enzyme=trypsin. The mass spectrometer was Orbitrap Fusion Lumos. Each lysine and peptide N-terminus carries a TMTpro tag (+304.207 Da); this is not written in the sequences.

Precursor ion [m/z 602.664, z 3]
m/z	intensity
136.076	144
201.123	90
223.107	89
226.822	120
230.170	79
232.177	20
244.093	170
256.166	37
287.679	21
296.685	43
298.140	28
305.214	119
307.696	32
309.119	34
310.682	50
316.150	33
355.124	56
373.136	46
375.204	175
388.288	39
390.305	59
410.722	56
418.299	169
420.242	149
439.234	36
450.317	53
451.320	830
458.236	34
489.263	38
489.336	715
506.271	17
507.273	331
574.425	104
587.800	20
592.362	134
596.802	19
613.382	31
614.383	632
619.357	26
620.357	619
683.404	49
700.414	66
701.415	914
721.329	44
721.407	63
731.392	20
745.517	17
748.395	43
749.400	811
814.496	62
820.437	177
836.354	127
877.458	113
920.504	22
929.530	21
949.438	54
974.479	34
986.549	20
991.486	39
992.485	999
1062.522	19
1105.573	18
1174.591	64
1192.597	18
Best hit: DSIEAGDISYK (almost certain)
Molecular formula: C67[13C]14H130N14[15N]4O27 | Explained intensity: 73% | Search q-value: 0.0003 | Order not shown by the fragments: none
Ion assignments:
136.076	144	Y immonium
201.123	90	int SI
223.107	89	?
226.822	120	?
230.170	79	?
232.177	20	?
244.093	170	int AGD
256.166	37	?
287.679	21	?
296.685	43	?
298.140	28	int DIS-H2O
305.214	119	tag ion
307.696	32	y2 2+
309.119	34	?
310.682	50	?
316.150	33	int DIS
355.124	56	?
373.136	46	int EAGD
375.204	175	?
388.288	39	?
390.305	59	?
410.722	56	?
418.299	169	?
420.242	149	b1
439.234	36	?
450.317	53	?
451.320	830	y1
458.236	34	?
489.263	38	b2-H2O
489.336	715	?
506.271	17	?
507.273	331	b2
574.425	104	?
587.800	20	?
592.362	134	a3
596.802	19	?
613.382	31	?
614.383	632	y2
619.357	26	?
620.357	619	b3
683.404	49	y3-H2O
700.414	66	?
701.415	914	y3
721.329	44	?
721.407	63	a4
731.392	20	b4-H2O
745.517	17	?
748.395	43	?
749.400	811	b4
814.496	62	y4
820.437	177	b5
836.354	127	?
877.458	113	b6
920.504	22	?
929.530	21	y5
949.438	54	?
974.479	34	b7-H2O
986.549	20	y6
991.486	39	?
992.485	999	b7
1062.522	19	?
1105.573	18	b8
1174.591	64	b9-H2O
1192.597	18	b9